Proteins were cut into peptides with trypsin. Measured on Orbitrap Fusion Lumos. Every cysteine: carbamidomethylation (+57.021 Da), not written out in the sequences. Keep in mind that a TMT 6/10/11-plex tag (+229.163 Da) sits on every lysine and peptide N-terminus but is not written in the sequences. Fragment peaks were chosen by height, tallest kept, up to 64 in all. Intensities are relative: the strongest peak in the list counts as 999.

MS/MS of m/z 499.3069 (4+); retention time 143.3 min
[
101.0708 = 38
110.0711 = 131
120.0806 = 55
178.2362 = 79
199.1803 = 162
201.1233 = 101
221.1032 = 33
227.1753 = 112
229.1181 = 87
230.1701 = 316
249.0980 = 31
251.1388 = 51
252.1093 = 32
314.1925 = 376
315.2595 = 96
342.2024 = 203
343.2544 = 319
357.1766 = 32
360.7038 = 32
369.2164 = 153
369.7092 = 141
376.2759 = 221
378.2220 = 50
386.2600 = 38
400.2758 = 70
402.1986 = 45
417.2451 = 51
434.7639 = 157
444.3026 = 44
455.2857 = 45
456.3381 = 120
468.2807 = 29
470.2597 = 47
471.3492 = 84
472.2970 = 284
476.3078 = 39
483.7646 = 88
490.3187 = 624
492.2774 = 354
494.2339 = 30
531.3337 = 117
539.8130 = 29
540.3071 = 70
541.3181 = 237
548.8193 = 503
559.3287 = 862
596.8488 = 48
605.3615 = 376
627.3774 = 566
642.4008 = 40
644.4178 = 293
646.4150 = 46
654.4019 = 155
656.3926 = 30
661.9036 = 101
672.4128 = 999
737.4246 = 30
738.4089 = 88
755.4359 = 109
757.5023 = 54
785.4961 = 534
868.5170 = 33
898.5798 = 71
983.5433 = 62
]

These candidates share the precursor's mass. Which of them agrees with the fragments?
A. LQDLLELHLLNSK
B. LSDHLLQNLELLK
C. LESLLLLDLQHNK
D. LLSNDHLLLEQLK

Final answer: C, LESLLLLDLQHNK. Matching the b and y ions to the spectrum gives 3 for A, 2 for B, 19 for C and 3 for D.

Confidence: firm
Fragment ions: y1 = 376.2759; y2 = 490.3187; y3 = 627.3774; y3^2 = 314.1925; y4 = 755.4359; y4^2 = 378.2220; y5 = 868.5170; y5^2 = 434.7639; y6 = 983.5433; y6^2 = 492.2774; y7^2 = 548.8193; y8^2 = 605.3615; y9^2 = 661.9036; b1 = 343.2544; b2 = 472.2970; b3 = 559.3287; b4 = 672.4128; b5 = 785.4961; b6 = 898.5798; y4-H2O = 737.4246; y4-NH3 = 738.4089; y4-NH3^2 = 369.7092; y6-NH3^2 = 483.7646; y7-H2O^2 = 539.8130; y7-NH3^2 = 540.3071; y8-NH3^2 = 596.8488; b3-H2O = 541.3181; b4-H2O = 654.4019; a1 = 315.2595; a2 = 444.3026; a3 = 531.3337; a4 = 644.4178; a5 = 757.5023; int. LL-CO = 199.1803; int. SL = 201.1233; int. LL = 227.1753; int. LD = 229.1181; int. HN = 252.1093; int. LLD = 342.2024; int. DLQ = 357.1766; int. LLLD = 455.2857; int. LDLQ = 470.2597; int. DLQH = 494.2339; immonium Q = 101.0708; immonium H = 110.0711; whole tag = 230.1701